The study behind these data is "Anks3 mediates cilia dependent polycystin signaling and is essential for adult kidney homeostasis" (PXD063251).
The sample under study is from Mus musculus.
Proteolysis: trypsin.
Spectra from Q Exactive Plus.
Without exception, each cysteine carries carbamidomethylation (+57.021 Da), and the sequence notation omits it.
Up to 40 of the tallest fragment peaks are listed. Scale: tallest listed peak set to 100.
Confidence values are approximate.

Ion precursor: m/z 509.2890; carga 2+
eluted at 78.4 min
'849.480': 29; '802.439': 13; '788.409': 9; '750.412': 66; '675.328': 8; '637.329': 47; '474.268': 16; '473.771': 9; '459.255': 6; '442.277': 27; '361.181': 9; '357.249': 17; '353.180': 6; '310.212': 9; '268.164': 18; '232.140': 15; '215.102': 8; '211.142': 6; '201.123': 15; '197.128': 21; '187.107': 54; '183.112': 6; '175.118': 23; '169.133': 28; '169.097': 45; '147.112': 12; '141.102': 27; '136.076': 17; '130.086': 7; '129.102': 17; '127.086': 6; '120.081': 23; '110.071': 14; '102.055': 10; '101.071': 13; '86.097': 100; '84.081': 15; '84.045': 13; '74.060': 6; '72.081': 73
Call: APVLYLEGR [very strong]
Modifications: none; Formula: C47H76N12O13; Theoretical neutral mass: 1016.5655 Da; Mass error: -2.0 ppm; Share of listed intensity explained: 67%; Bonds covered: 8 of 8; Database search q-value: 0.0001; From protein: ATP-dependent RNA helicase DHX33 (Dhx33, Q80VY9); Measured neutral mass: 1016.563 Da; Stretches of unproven order: none
Assigned peaks:
'849.480': 29 (y7); '802.439': 13 (?); '788.409': 9 (?); '750.412': 66 (y6); '675.328': 8 (?); '637.329': 47 (y5); '474.268': 16 (y4); '473.771': 9 (y8 2+); '459.255': 6 (?); '442.277': 27 (?); '361.181': 9 (y3); '357.249': 17 (?); '353.180': 6 (?); '310.212': 9 (internal PVL); '268.164': 18 (b3); '232.140': 15 (y2); '215.102': 8 (?); '211.142': 6 (?); '201.123': 15 (?); '197.128': 21 (internal PV); '187.107': 54 (?); '183.112': 6 (?); '175.118': 23 (y1); '169.133': 28 (internal PV-CO); '169.097': 45 (b2); '147.112': 12 (?); '141.102': 27 (a2); '136.076': 17 (imm Y); '130.086': 7 (?); '129.102': 17 (?); '127.086': 6 (?); '120.081': 23 (?); '110.071': 14 (?); '102.055': 10 (imm E); '101.071': 13 (?); '86.097': 100 (imm L/I); '84.081': 15 (?); '84.045': 13 (imm E-H2O); '74.060': 6 (?); '72.081': 73 (imm V)